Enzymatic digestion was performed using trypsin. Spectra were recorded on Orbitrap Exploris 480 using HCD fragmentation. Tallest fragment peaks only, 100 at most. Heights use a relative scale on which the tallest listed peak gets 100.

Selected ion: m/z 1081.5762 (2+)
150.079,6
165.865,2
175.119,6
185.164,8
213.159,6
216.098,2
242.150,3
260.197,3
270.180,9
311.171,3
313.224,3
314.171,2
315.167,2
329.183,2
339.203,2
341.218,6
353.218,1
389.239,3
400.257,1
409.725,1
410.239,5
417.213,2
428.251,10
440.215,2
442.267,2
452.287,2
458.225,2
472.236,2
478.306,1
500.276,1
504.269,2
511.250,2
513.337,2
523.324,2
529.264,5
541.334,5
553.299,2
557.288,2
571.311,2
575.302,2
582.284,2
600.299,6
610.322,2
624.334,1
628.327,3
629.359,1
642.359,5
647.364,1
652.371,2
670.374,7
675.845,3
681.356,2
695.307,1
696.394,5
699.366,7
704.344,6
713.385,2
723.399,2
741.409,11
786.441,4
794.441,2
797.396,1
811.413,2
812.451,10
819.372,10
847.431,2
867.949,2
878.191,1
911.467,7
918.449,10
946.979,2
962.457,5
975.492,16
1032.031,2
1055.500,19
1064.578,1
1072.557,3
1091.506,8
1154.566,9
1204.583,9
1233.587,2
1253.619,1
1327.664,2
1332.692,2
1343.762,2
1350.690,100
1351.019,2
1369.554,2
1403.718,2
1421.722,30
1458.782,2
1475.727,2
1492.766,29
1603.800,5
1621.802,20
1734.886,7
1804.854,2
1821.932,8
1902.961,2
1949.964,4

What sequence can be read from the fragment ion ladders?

The precursor appears at m/z 1081.5762 with charge 2+; its neutral mass is 2161.138 Da.

For the y series, read from the C-terminus and start from water plus a proton (19.018):
y2 260.197: +241.179 = a gap, perhaps K + L/I
y3 389.239: +129.042 = E
y4 504.269: +115.030 = D
y5 575.302: +71.033 = A
y6 704.344: +129.042 = E
y7 819.372: +115.028 = D
y8 918.449: +99.077 = V
y9 1055.500: +137.051 = H
y10 1154.566: +99.066 = V
y11 1253.619: +99.053 = V
y12 1350.690: +97.071 = P
y13 1421.722: +71.032 = A
y14 1492.766: +71.044 = A
y15 1621.802: +129.036 = E
y16 1734.886: +113.084 = L/I
y17 1821.932: +87.046 = S
Step from the last y ion to MH+: 340.21 = a gap, left open

b ladder as read from the N-terminus, with a proton (1.007) as the base:
b2 213.159: +212.152 = a gap, perhaps L/I + V
b3 270.180: +57.021 = G
b4 341.218: +71.038 = A
b5 428.251: +87.033 = S
b6 541.334: +113.083 = L/I
b7 670.374: +129.040 = E
b8 741.409: +71.035 = A
b9 812.451: +71.042 = A
b 1343.762: +531.311 = a gap, left open
b 1458.782: +115.020 = D

The steps fix {212.152}GASLEAAPVVHVDEADE{241.179}, where a mass stands for residues that they leave open. L = Leu or Ile.

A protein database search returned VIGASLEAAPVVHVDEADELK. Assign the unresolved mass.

- VI: calculated 212.152, observed 212.152
- LK: calculated 241.179, observed 241.179
The peptide's calculated mass is 2161.127 Da.

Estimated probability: 90%
Explained peaks:
ion	m/z
a2	185.164
b2	213.159
int(GAS)	216.098
int(IGA)	242.150
y2	260.197
b3	270.180
a4	313.224
int(LEA)	314.171
int(IGAS)	329.183
int(AAPV)	339.203
b4	341.218
y3	389.239
a5	400.257
b5-H2O	410.239
b5	428.251
y4	504.269
a6	513.337
b6-H2O	523.324
b6	541.334
y5-H2O	557.288
y5	575.302
b7-H2O	652.371
b7	670.374
y12(2+)	675.845
y6	704.344
b8-H2O	723.399
b8	741.409
b9-H2O	794.441
y15(2+)	811.413
b9	812.451
y7	819.372
y16(2+)	867.949
y17(2+)	911.467
y8	918.449
y18(2+)	946.979
y19(2+)	975.492
y20(2+)	1032.031
y9	1055.500
parent-H2O(2+)	1072.557
y10	1154.566
y11	1253.619
y12-H2O	1332.692
b14	1343.762
y12	1350.690
y13-H2O	1403.718
y13	1421.722
b15	1458.782
y14-NH3	1475.727
y14	1492.766
y15-H2O	1603.800
y15	1621.802
y16	1734.886
y17	1821.932
b19	1902.961
y19	1949.964